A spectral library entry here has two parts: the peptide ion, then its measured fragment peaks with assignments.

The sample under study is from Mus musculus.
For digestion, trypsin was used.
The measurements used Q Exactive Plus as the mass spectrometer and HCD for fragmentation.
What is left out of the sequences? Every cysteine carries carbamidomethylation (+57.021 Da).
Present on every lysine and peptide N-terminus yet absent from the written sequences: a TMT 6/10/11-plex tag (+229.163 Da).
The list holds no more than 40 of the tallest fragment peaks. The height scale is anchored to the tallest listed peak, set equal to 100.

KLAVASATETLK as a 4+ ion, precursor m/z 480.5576
	x 102.06, RelativeIntensity 15, label imm(E)
	x 110.07, RelativeIntensity 10
	x 120.08, RelativeIntensity 7
	x 136.08, RelativeIntensity 11
	x 173.13, RelativeIntensity 14
	x 185.09, RelativeIntensity 4
	x 187.14, RelativeIntensity 12
	x 203.10, RelativeIntensity 4
	x 213.09, RelativeIntensity 6
	x 230.17, RelativeIntensity 33, label cleaved tag
	x 242.11, RelativeIntensity 4
	x 245.18, RelativeIntensity 6, label y2++
	x 248.18, RelativeIntensity 11
	x 294.22, RelativeIntensity 4, label b1++
	x 350.76, RelativeIntensity 6, label b2++
	x 372.28, RelativeIntensity 6
	x 375.27, RelativeIntensity 3
	x 376.27, RelativeIntensity 100, label y1
	x 386.28, RelativeIntensity 41, label b3++
	x 421.81, RelativeIntensity 9
	x 435.81, RelativeIntensity 37, label b4++
	x 457.33, RelativeIntensity 5
	x 470.83, RelativeIntensity 3
	x 471.33, RelativeIntensity 48, label b5++
	x 489.36, RelativeIntensity 30, label y2
	x 500.85, RelativeIntensity 11
	x 505.84, RelativeIntensity 28, label b6-H2O++
	x 514.85, RelativeIntensity 60, label b6++
	x 527.36, RelativeIntensity 5
	x 536.37, RelativeIntensity 8
	x 541.36, RelativeIntensity 10, label b7-H2O++
	x 550.36, RelativeIntensity 32, label b7++
	x 578.87, RelativeIntensity 6
	x 586.89, RelativeIntensity 5
	x 590.41, RelativeIntensity 20, label y3
	x 591.88, RelativeIntensity 27, label b8-H2O++
	x 600.89, RelativeIntensity 14, label b8++
	x 643.39, RelativeIntensity 3
	x 656.90, RelativeIntensity 4
	x 701.44, RelativeIntensity 3, label y4-H2O
Match confidence: 99%

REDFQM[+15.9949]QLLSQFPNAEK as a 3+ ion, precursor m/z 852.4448
	x 101.07, RelativeIntensity 11, label imm(Q)
	x 110.07, RelativeIntensity 11
	x 120.08, RelativeIntensity 40, label imm(F)
	x 136.08, RelativeIntensity 15
	x 156.08, RelativeIntensity 12
	x 159.09, RelativeIntensity 11
	x 175.12, RelativeIntensity 17
	x 191.08, RelativeIntensity 11
	x 212.10, RelativeIntensity 15, label internal-PN
	x 216.10, RelativeIntensity 11, label internal-SQ
	x 230.17, RelativeIntensity 100, label cleaved tag
	x 248.18, RelativeIntensity 17
	x 343.25, RelativeIntensity 16
	x 376.27, RelativeIntensity 80, label y1
	x 386.21, RelativeIntensity 10
	x 394.23, RelativeIntensity 16, label y5++
	x 453.24, RelativeIntensity 9, label b5++
	x 457.30, RelativeIntensity 13
	x 505.32, RelativeIntensity 15, label y2
	x 530.35, RelativeIntensity 9
	x 544.79, RelativeIntensity 8
	x 548.32, RelativeIntensity 9
	x 558.34, RelativeIntensity 25, label y3-H2O
	x 558.78, RelativeIntensity 23
	x 576.35, RelativeIntensity 18, label y3
	x 590.78, RelativeIntensity 18, label b7++
	x 615.33, RelativeIntensity 16
	x 630.34, RelativeIntensity 10, label b3
	x 633.33, RelativeIntensity 10
	x 647.32, RelativeIntensity 14, label b8++
	x 666.33, RelativeIntensity 11
	x 669.37, RelativeIntensity 10
	x 686.40, RelativeIntensity 33
	x 690.40, RelativeIntensity 14, label y4
	x 740.41, RelativeIntensity 19
	x 779.42, RelativeIntensity 16
	x 787.45, RelativeIntensity 67, label y5
	x 808.40, RelativeIntensity 11
	x 904.47, RelativeIntensity 12
	x 934.52, RelativeIntensity 10, label y6
Match confidence: 99%